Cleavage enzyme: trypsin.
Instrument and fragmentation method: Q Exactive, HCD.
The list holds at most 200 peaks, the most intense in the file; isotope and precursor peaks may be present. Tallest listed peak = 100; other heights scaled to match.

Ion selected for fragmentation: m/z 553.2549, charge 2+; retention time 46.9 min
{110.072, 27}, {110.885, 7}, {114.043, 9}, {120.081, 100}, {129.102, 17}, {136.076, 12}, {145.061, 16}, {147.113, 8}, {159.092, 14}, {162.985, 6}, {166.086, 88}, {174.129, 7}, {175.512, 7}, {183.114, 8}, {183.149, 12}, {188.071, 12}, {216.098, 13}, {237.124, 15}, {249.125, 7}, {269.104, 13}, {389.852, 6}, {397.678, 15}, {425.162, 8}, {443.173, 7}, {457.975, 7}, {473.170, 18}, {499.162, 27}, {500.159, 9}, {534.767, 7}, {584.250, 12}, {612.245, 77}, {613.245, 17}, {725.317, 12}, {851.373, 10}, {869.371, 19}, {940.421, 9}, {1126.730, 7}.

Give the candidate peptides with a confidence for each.
HMDDIISGAF 99%

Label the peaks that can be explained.
H immonium 110.072, F immonium 120.081, internal SG 145.061, y1 166.086, internal SGA 216.098, y2 237.124, b2 269.104, b7-H2O^2 397.678, b4 499.162, a5 584.250, b5 612.245, b5 13C 613.245, b8-H2O 851.373, b9 940.421

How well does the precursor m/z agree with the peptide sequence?
Theoretical m/z 553.2528; mass error +3.8 ppm.

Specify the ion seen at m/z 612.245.
Assignment for m/z 612.245: b5, i.e. the first 5 residues (HMDDI), charge 1+.